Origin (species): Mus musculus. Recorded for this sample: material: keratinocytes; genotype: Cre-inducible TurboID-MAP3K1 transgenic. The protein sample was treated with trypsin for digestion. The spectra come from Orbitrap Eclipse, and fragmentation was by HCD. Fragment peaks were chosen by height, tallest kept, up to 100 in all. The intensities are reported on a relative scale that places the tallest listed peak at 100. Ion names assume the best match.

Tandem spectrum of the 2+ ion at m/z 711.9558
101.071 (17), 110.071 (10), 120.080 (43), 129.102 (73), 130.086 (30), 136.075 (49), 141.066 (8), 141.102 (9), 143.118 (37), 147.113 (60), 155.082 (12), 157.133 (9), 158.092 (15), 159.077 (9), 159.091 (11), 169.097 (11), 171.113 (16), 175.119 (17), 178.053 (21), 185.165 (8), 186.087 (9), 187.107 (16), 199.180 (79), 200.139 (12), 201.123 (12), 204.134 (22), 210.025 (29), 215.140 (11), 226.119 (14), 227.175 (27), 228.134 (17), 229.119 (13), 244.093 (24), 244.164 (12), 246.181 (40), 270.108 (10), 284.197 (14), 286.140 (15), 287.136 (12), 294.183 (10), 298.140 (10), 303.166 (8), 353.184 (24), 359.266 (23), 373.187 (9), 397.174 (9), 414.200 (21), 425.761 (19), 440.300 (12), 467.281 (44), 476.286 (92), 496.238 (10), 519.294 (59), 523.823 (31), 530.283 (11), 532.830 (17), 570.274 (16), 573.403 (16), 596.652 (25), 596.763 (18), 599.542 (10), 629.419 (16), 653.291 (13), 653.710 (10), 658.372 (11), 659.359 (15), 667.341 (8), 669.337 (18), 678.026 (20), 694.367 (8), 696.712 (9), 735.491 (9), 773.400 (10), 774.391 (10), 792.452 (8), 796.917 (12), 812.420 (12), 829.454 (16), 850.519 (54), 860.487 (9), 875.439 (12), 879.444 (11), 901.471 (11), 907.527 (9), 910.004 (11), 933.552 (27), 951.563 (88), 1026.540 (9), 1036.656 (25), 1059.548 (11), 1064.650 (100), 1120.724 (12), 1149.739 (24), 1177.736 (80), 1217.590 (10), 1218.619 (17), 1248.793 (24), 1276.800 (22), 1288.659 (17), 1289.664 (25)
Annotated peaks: {"b9": 1064.65, "b8++": 476.29, "b8": 951.56, "b10": 1177.74, "y1-H2O": 129.10, "y1": 147.11, "b7": 850.52, "b8-H2O++": 467.28, "y2": 246.18, "a1": 143.12, "b9-H2O++": 523.82, "y1-NH3": 130.09, "b8-H2O": 933.55, "a9": 1036.66, "a10": 1149.74, "y3": 359.27, "b11": 1276.80, "b7++": 425.76, "b9++": 532.83, "b1": 171.11, "y5": 573.40, "b2": 284.20, "b3": 440.30, "b6": 735.49}
Sequences that fit:
1. (+57.02)-LLRPVVDTILVK (likely)